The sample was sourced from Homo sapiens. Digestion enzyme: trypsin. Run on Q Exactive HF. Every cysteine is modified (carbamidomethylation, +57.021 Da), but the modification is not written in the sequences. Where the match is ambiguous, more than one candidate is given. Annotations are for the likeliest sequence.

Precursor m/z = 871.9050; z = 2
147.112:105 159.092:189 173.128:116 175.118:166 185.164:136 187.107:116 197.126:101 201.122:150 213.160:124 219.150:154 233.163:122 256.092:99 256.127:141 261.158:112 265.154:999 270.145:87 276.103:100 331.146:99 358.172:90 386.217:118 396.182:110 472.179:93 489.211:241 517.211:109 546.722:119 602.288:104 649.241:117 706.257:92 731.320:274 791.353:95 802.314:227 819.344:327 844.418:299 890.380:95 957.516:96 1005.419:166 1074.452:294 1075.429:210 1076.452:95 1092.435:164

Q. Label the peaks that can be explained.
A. y2 at 265.154; b8 at 819.344; b5 at 489.211; b8-17 at 802.314; b11-17 at 1075.429; b10 at 1005.419; b11 at 1092.435; int. SI at 201.122; int. IF-28 at 233.163; b6 at 649.241; int. SV at 187.107; int. SI-28 at 173.128; int. IF at 261.158; b3 at 276.103; b9 at 890.380; a8 at 791.353; b5-17 at 472.179; b7 at 706.257; int. GSNV at 358.172

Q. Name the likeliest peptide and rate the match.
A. MGSNVCGIADSVSSIFV
Probability: 99%
Close rivals: n/a

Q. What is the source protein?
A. Cathepsin O (CTSO, P43234), residues 305 to 321.

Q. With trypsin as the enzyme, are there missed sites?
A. None were missed.

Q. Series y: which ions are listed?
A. y2.

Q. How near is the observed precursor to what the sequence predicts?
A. The deviation from the calculated m/z of 871.9080 is -3.5 ppm.